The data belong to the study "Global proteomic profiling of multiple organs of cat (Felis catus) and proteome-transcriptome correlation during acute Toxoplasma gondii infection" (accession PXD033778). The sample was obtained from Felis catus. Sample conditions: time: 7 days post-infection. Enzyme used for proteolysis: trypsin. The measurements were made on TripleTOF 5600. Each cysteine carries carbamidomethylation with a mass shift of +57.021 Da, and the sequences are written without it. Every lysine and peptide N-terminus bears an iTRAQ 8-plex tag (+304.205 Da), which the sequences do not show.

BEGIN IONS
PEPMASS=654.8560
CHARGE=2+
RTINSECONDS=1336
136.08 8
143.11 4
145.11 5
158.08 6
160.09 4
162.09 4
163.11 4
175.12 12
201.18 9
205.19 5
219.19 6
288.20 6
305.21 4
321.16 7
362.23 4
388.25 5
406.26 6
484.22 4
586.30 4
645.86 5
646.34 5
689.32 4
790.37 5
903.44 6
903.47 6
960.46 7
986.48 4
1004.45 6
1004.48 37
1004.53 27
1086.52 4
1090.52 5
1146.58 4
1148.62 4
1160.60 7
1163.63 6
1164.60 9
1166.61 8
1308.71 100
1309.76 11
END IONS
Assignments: 175.12 (y1), 689.32 (y5), 790.37 (y6), 406.26 (b1), 321.16 (y2-NH3), 484.22 (y3-NH3), 646.34 (p-NH3++), 1308.71 (p), 136.08 (immonium Y), 305.21 (whole tag)
Rank 1: TITSTYYR 0.99
Modifications: only the fixed ones | Chemical formula: C52[13C]7H93N14[15N]O18 | Calculated monoisotopic mass: 1307.7028 Da | Matched intensity: 41% | Backbone bonds with an ion: 4 of 7 | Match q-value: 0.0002